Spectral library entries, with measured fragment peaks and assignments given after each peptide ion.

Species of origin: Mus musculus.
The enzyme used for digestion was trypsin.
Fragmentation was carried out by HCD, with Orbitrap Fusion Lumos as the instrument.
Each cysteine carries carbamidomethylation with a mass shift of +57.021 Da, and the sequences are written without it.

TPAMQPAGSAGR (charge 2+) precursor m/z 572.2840
129.102:12
136.076:10
141.102:4 <PA-CO internal>
147.113:10
154.098:7
155.081:6
158.092:6 <y1-NH3>
169.097:11 <PA internal>
171.113:10 <a2>
172.108:6
175.119:27 <y1>
182.092:8
199.108:16 <b2>
200.103:6
214.155:4
235.109:3
242.150:7 <a3>
244.166:6
252.134:7 <b3-H2O>
253.130:5
254.114:4
260.197:7
270.145:27 <b3>
271.142:5
295.176:5
296.161:4
300.139:5 <PAM internal>
313.187:14
321.156:20
331.235:10
338.186:4
363.183:4
373.188:5 <a4>
374.215:5
380.164:5
401.185:8 <b4>
408.187:7
418.210:7
426.266:5
428.196:6 <PAMQ internal>
442.237:4
447.231:6 <y5>
459.218:4
503.257:9
518.265:6 <y6>
521.759:5 <y11^2>
529.244:5 <b5>
537.249:4
554.356:15
555.339:21
563.778:22
598.291:5 <y7-NH3>
615.319:100 <y7>
632.297:21
725.358:5
726.347:10 <y8-NH3>
728.339:4
743.367:32
761.339:34
874.417:44 <y9>
902.455:4
928.423:4 <y10-NH3>
945.453:58 <y10>
1016.494:8
Chance of being right: 0.99

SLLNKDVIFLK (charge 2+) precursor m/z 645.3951
120.081:28 <imm F>
129.102:27 <y1-H2O>
130.086:20 <y1-NH3>
147.113:43 <y1>
173.128:100 <a2>
183.149:26
186.124:7
187.144:31
201.124:64 <b2>
211.145:24
215.140:17
216.098:9
226.119:12
233.165:6
260.198:37 <y2>
286.177:10
328.189:8 <DVI internal>
358.176:9 <NKD internal>
407.267:23 <y3>
431.233:7
432.248:10
457.244:8 <NKDV internal>
460.286:7
471.261:9 <LNKD internal>
488.797:29 <y8^2>
520.352:17 <y4>
522.828:10
542.330:6
544.322:12
545.340:77 <y9^2>
553.301:8
570.327:19
601.882:12 <y10^2>
619.419:16 <y5>
622.886:10
636.360:7
657.399:8
671.375:23 <b6>
683.410:17
717.396:16
734.448:29 <y6>
758.452:14
770.443:37 <b7>
818.447:9
830.478:30
855.495:8
856.431:8
866.461:8
873.482:22
883.526:44 <b8>
919.561:16
927.467:9
931.548:8
943.558:13
965.505:15
966.518:17
976.582:99 <y8>
1004.519:19
1030.592:27 <b9>
1074.528:16
1075.554:36
1078.596:8
1079.597:19
1089.667:61 <y9>
Chance of being right: 0.99

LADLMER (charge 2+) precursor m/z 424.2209
157.133:42 <a2>
158.092:3 <y1-NH3>
175.119:26 <y1>
185.128:19 <b2>
187.071:1 <AD internal>
201.123:7 <DL-CO internal>
217.137:1 <LM-CO internal>
226.117:1
229.118:7 <DL internal>
233.095:2 <ME-CO internal>
245.131:1 <LM internal>
261.090:5 <ME internal>
269.125:6
287.135:9 <y2-NH3>
300.155:17 <b3>
304.161:6 <y2>
315.136:1
360.158:2 <DLM internal>
400.166:3
418.175:9 <y3-NH3>
431.195:1 <ADLM internal>
435.202:20 <y3>
489.199:1 <DLME internal>
531.258:3 <y4-NH3>
548.284:64 <y4>
602.297:1
645.303:2 <y5-H2O>
646.286:6 <y5-NH3>
663.310:100 <y5>
716.336:3 <y6-H2O>
717.315:2
734.346:88 <y6>
744.329:1
Chance of being right: 0.99

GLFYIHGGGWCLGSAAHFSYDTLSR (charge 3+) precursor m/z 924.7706
120.080:78 <imm F>
129.103:13
133.043:11 <imm C(cam)>
136.075:22 <imm Y>
136.972:7
143.117:16 <a2>
159.090:13 <imm W>
175.120:29 <y1>
183.151:13
226.119:12
257.137:12
273.160:15
318.181:59 <b3>
453.250:21 <a4>
476.283:63 <y4>
481.248:25 <b4>
563.262:20 <y9^2>
563.751:11
591.314:17 <y5>
703.391:16 <a6>
727.328:33
731.390:18 <b6>
750.457:28
751.451:25
768.347:19
820.433:26
841.405:74 <y7>
868.412:16
908.368:14
988.471:100 <y8>
1021.463:51 <y19^2>
1054.479:20
1089.988:59 <y20^2>
1125.528:57 <y9>
1196.561:33 <y10>
1267.628:18 <y11>
1271.578:12
1276.687:15
1354.625:17 <y12>
1355.686:14
1411.631:53
1648.757:17
1684.777:18 <y15>
Chance of being right: 0.99

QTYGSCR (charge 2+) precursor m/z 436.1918
120.081:7
129.102:7
133.043:8 <imm C(cam)>
136.075:72 <imm Y>
140.071:14
147.112:5
158.092:19 <y1-NH3>
159.115:3
167.082:6
168.074:4
171.077:7
175.119:89 <y1>
184.108:26
185.092:14
194.092:7
202.118:4 <a2>
212.103:13 <b2-H2O>
213.088:5 <b2-NH3>
230.113:3 <b2>
234.091:12
237.122:4
244.074:3
248.070:4 <SC internal>
259.142:9
262.086:11
272.135:6
278.670:13
287.082:3
306.154:3
307.162:4
312.167:3
318.122:11 <y2-NH3>
328.161:3
329.192:12
330.148:5
335.149:8 <y2>
345.184:3
357.137:6
386.707:7
392.171:6
394.180:4
400.213:3
401.174:12
402.168:6
405.162:6
408.233:4
418.188:23
419.179:34
422.182:19 <y3>
427.192:21
461.191:8 <y4-H2O>
462.178:6 <y4-NH3>
479.202:100 <y4>
539.302:7
624.247:4
625.237:4 <y5-NH3>
642.265:73 <y5>
668.351:8
712.383:4
715.368:5
725.291:3
743.312:16 <y6>
755.376:22
772.411:3
Chance of being right: 0.99

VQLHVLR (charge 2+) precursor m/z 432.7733
120.081:23
129.102:22
130.086:7
133.043:5
136.076:15
141.103:4
143.118:7
147.113:12
158.092:9 <y1-NH3>
166.060:4
171.112:5
173.128:4
175.119:48 <y1>
178.290:4
183.113:8
194.082:6
196.145:5
197.130:5
200.139:4 <a2>
201.123:20
209.140:11 <HV-CO internal>
211.108:20 <b2-NH3>
214.156:5
221.103:62
221.150:5
223.157:7 <LH-CO internal>
228.134:39 <b2>
237.135:14 <HV internal>
251.151:20 <LH internal>
260.198:4
262.669:37 <y4^2>
271.177:8 <y2-NH3>
278.125:4
288.203:19 <y2>
304.163:5
319.211:10 <y5^2>
334.185:4
350.220:17 <LHV internal>
362.185:11
374.235:22
374.727:29 <y6-NH3^2>
387.271:38 <y3>
402.244:6
407.202:4
415.235:9
416.189:5
435.210:7
455.261:4
461.255:5 <b4-NH3>
473.280:15
478.272:5
507.307:8 <y4-NH3>
524.330:82 <y4>
548.294:5
572.333:12
573.350:6
599.317:6
620.375:8
637.412:100 <y5>
643.390:7
662.319:4
748.442:13 <y6-NH3>
765.469:30 <y6>
776.446:5
Chance of being right: 0.99